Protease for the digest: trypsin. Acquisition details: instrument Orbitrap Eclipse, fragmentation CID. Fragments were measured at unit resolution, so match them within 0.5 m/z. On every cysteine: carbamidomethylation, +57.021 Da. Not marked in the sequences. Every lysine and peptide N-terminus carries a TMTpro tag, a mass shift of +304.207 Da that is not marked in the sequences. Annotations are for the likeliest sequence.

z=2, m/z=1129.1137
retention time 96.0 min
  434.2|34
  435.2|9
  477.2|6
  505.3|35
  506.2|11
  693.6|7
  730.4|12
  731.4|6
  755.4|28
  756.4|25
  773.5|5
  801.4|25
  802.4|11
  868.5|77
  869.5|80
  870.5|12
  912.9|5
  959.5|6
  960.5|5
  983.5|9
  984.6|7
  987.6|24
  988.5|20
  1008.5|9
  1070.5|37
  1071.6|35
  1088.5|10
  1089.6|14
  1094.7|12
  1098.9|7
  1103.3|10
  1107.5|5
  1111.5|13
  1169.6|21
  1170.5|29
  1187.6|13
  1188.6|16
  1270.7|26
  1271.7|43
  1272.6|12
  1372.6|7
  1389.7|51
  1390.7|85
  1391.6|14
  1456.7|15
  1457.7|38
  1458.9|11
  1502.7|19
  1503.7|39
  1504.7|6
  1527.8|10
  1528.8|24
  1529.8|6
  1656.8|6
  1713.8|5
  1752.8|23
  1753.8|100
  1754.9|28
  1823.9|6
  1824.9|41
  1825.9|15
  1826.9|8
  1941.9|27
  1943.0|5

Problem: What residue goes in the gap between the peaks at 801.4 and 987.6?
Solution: The gap amounts to 186.2; the matching residue is tryptophan (W) at residue mass 186.1.

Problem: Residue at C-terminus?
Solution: R, arginine.

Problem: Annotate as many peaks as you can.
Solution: 755.4 is y7; 868.5 is y8 +L; 983.5 is y9 +D; 1070.5 is y10 +S; 1270.7 is y12 +TV; 1456.7 is y13 +W; 1527.8 is y14 +A; 1752.8 is y16 +PQ; 1823.9 is y17 +A; 434.2 is b1 +E; 505.3 is b2 +A; 730.4 is b4 +PQ; 801.4 is b5 +A; 987.6 is b6 +W; 1088.5 is b7 +T; 1187.6 is b8 +V; 1389.7 is b10 +SD; 1502.7 is b11 +L; 1170.5 is b8-NH3; 1372.6 is b10-NH3; 477.2 is a2; 773.5 is a5; 959.5 is a6; 1169.6 is b8-H2O or y11; 435.2 is b1 isotope; 506.2 is b2 isotope; 731.4 is b4 isotope; 802.4 is b5 isotope

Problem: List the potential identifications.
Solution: EAPQAWTVSDLPLLDAAR
Confidence: very strong, 99%

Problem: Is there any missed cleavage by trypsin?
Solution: No missed cleavages.

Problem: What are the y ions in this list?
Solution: y7, y8, y9, y10, y12, y13, y14, y16 and y17.

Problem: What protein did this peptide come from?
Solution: Superfamily I DNA and RNA helicase (KY5_0225c, A0A291Q149), residues 436 to 453.

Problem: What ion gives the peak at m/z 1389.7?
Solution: mz=1389.7; ion=b10; description=the first 10 residues (EAPQAWTVSD), charge 1+